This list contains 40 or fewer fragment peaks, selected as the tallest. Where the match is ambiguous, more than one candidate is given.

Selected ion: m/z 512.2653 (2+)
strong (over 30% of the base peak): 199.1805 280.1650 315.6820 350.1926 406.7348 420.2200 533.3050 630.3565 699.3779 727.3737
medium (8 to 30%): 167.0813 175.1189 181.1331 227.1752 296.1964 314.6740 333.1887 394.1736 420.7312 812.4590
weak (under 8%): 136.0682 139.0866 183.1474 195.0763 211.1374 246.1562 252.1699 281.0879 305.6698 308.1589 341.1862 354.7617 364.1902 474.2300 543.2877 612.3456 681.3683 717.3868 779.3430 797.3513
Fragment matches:
* 175.1189 = y1
* 199.1805 = a2
* 227.1752 = b2
* 246.1562 = y2
* 281.0879 = internal-LS(ph)
* 296.1964 = b3-98
* 315.6820 = y6^2
* 333.1887 = y3
* 350.1926 = y7-98^2
* 394.1736 = b3
* 406.7348 = y8-98^2
* 420.2200 = y4
* 533.3050 = y5
* 612.3456 = y6-18
* 630.3565 = y6
* 699.3779 = y7-98
* 779.3430 = y7-18
* 797.3513 = y7
* 812.4590 = y8-98
Top hit: LLS(ph)PLSSAR
Certainty: confident
Modified residues: phosphorylation on S3
Chemical formula: C41H75N12O16P
Precursor error: -0.1 ppm
Explained intensity: 75%
Bonds covered: 7 of 8
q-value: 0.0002
Neutral mass: 1022.516 Da
Residues whose order the peaks leave open: none

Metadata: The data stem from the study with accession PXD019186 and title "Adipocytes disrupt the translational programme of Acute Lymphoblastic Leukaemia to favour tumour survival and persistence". The biological material was derived from Homo sapiens. Experimental condition: strain: Nalm-6; material: leukaemia cells isolated from co-culture; health: acute lymphoblastic leukaemia; medium: RPMI 1640 with 10% FBS; extract: phosphopeptides (TiO2 enrichment). The protein sample was treated with trypsin for digestion. Measured on Q Exactive.